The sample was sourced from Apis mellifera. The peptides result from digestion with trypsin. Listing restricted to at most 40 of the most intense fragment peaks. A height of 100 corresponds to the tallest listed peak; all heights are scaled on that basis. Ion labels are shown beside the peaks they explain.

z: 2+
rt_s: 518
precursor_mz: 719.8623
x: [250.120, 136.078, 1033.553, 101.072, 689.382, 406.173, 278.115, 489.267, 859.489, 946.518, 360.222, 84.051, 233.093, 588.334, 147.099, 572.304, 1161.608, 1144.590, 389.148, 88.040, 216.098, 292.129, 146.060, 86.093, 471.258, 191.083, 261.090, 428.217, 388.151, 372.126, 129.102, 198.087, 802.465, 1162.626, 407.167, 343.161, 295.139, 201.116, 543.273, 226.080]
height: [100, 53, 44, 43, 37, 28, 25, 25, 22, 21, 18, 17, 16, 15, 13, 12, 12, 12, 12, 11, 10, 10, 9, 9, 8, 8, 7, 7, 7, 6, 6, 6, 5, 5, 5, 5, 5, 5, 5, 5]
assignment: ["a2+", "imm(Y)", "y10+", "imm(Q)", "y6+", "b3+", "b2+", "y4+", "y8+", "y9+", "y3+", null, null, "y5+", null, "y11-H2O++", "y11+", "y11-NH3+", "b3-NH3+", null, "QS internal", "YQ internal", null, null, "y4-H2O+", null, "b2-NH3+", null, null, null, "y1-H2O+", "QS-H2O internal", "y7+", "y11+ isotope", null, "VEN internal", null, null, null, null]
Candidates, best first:
1. NYQSSGITVENVK - very strong, 99%
Elemental formula: C61H99N17O23
Theoretical neutral mass: 1437.7100 Da
Error: +0.1 ppm
Backbone bonds with an ion: 9 of 12
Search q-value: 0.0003
Species: Apis mellifera
Measured neutral mass: 1437.710 Da